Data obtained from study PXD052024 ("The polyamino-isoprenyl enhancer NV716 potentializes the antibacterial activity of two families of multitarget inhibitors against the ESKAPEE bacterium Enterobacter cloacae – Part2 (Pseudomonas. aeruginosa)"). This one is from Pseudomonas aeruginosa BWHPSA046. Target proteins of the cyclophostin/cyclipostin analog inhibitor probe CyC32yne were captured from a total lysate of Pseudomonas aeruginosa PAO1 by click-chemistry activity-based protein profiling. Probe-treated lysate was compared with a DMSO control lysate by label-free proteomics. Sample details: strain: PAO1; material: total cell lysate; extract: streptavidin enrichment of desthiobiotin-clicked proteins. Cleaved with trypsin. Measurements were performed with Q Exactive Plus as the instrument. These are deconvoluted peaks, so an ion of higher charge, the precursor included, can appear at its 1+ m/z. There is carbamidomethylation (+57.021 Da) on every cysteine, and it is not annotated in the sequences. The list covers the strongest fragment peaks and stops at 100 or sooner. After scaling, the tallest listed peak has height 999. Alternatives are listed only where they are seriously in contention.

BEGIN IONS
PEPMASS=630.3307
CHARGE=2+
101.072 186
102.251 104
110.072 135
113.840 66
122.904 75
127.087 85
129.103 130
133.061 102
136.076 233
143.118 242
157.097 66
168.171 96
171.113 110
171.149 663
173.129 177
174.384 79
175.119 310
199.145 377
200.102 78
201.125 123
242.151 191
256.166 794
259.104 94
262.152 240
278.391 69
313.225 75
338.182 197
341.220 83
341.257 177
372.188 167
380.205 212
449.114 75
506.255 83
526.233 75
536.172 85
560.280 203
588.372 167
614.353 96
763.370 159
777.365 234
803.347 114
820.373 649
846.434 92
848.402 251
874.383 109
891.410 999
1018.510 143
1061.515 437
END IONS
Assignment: VVGIAGGAEK[Carbamyl]CR
Confidence: very likely
Calculated monoisotopic mass: 1258.6452 Da | Cleavages seen: 6 of 11 | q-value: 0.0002 | Order taken from the database: G6-E9, K10-C11
Fragment annotation:
891.410,y8+
256.166,b3+
171.149,a2+
820.373,y7+
1061.515,y10+
199.145,b2+
175.119,y1+
143.118,int GI-CO
242.151,int GIA
372.188,int AEK[Carbamyl]
129.103,int VG-CO
803.347,y7-NH3+
171.113,int GI
874.383,y8-NH3+
341.220,int VGIA
506.255,y3+
157.097,int VG